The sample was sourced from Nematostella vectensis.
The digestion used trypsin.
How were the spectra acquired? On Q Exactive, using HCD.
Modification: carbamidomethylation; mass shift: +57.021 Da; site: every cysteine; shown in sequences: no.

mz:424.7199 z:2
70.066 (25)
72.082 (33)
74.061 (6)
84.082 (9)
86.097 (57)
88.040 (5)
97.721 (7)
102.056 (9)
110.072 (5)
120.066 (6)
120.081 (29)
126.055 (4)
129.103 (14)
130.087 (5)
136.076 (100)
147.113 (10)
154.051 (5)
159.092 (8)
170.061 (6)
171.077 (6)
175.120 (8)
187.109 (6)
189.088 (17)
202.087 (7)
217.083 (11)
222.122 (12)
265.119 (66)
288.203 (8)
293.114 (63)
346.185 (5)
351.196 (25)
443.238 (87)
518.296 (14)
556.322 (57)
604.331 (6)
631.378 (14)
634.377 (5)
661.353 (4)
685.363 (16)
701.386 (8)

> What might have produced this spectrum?
YELPNGR [confident, 98%]

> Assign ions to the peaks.
70.066 (Imm-P); 86.097 (Imm-L/I); 102.056 (Imm-E); 136.076 (Imm-Y); 175.120 (y1); 222.122 (y4++); 265.119 (a2); 293.114 (b2); 346.185 (y3); 443.238 (y4); 556.322 (y5); 685.363 (y6)

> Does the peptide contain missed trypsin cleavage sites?
No missed cleavages.

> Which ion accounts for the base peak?
It is Imm-Y at m/z 136.076: the immonium ion of tyrosine.